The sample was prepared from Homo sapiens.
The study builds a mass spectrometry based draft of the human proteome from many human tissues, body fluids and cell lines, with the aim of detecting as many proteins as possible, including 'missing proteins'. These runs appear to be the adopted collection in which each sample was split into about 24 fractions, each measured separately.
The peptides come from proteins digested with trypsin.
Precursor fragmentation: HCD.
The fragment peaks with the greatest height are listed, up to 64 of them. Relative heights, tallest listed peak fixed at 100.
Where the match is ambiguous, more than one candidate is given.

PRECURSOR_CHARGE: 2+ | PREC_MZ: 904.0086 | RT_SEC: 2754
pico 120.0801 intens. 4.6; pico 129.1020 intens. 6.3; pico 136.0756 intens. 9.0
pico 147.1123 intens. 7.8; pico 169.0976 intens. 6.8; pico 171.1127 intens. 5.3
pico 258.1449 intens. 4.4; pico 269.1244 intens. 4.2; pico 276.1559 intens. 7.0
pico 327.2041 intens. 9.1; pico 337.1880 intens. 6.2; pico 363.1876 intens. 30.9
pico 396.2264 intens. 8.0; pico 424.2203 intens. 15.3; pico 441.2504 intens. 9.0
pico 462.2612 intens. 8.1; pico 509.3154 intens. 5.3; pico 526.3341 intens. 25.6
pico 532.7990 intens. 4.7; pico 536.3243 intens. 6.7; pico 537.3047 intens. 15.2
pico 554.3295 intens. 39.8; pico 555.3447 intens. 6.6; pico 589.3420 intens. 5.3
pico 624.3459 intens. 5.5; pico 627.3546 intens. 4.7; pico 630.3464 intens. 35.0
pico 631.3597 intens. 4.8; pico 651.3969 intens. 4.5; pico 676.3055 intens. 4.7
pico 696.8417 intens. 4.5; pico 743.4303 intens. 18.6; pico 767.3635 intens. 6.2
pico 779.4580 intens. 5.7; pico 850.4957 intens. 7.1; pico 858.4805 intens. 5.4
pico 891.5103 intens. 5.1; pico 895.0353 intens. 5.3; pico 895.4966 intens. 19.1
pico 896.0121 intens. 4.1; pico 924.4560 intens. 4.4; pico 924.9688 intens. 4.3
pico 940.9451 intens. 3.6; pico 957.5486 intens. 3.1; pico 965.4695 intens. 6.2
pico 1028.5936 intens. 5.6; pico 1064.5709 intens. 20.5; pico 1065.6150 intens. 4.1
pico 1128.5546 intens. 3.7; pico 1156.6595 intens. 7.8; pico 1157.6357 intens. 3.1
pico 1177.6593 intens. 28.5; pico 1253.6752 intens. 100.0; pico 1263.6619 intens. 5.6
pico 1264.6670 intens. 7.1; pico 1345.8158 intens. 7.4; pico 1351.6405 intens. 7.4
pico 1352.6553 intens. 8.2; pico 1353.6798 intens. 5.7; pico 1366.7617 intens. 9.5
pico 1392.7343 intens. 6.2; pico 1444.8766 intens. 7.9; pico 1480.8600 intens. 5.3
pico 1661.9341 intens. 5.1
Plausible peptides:
1. (ac)-KGVNLPGAAVDLPAVSEK: 0.90
Chemical formula: C80H135N21O26
Calculated monoisotopic mass: 1805.9887 Da
Matched intensity: 66%
Bonds covered: 10 of 17
Source protein: Pyruvate kinase PKM (PKM, P14618)
Residues whose order the peaks leave open: G2-V3, P6-D11, P13-A14
Assignments: 147.1123 y(1) | 276.1559 y(2) | 363.1876 y(3) | 462.2612 y(4) | 630.3464 y(6) | 743.4303 y(7) | 1253.6752 y(13) | 1366.7617 y(14) | 171.1127 b(1) | 327.2041 b(3) | 441.2504 b(4) | 554.3295 b(5) | 1064.5709 b(11) | 1177.6593 b(12) | 129.1020 y(1)-18 | 258.1449 y(2)-18 | 424.2203 b(4)-17 | 536.3243 b(5)-18 | 537.3047 b(5)-17 | 526.3341 a(5) | 895.4966 parent-17^2 | 169.0976 internal PA | 396.2264 internal PGAAV